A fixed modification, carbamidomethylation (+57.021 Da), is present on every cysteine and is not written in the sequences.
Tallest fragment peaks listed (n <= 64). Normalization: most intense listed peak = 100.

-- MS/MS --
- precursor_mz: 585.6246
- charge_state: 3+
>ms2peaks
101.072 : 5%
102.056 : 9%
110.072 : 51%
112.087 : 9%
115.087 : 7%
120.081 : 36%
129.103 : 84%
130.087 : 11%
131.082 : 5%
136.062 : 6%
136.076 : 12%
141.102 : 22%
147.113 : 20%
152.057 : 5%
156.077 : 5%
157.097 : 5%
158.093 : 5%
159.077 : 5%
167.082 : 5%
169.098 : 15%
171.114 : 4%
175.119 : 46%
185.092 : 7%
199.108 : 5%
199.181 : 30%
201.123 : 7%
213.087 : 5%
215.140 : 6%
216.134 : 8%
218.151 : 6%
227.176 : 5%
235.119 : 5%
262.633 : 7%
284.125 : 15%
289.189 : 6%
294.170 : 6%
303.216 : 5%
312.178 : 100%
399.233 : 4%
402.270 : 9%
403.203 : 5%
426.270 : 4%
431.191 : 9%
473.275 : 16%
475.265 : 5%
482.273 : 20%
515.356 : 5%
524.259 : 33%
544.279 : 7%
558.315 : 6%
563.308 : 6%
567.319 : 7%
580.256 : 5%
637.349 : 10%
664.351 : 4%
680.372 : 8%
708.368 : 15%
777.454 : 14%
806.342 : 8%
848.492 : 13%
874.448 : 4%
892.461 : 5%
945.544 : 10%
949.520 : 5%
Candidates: {"LERT[Phospho]PEPSKLPDHR": "99%"}
Modifications: phosphorylation on T4
Chemical formula: C72H120N23O26P
Cleavages seen: 7 of 13
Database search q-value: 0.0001
Protein: non-specific serine/threonine protein kinase (stk-57, V5IM78)
Taxon: Neurospora crassa
Neutral mass: 1753.852 Da
Residues the ladder does not order: L1-R3, P5-E6, P7-K9, P11-D12
Peak annotations: 102.056 is imm. E, 110.072 is imm. H, 112.087 is imm. R-NH3, 158.093 is y(1)-NH3+, 175.119 is y(1)+, 215.140 is a(2)+, 262.633 is y(4)++, 294.170 is y(2)-H2O+, 312.178 is y(2)+, 399.233 is b(3)+, 426.270 is int(PSKL), 475.265 is y(8)++, 482.273 is b(4)-H3PO4+, 524.259 is y(4)+, 567.319 is b(10)-H3PO4++, 580.256 is b(4)+, 637.349 is y(5)+, 708.368 is b(6)-H3PO4+, 806.342 is b(6)+, 892.461 is b(8)-H3PO4+, 949.520 is y(8)+

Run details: Taxon: Neurospora crassa. The digesting enzyme was trypsin. The peptides were measured on Q Exactive.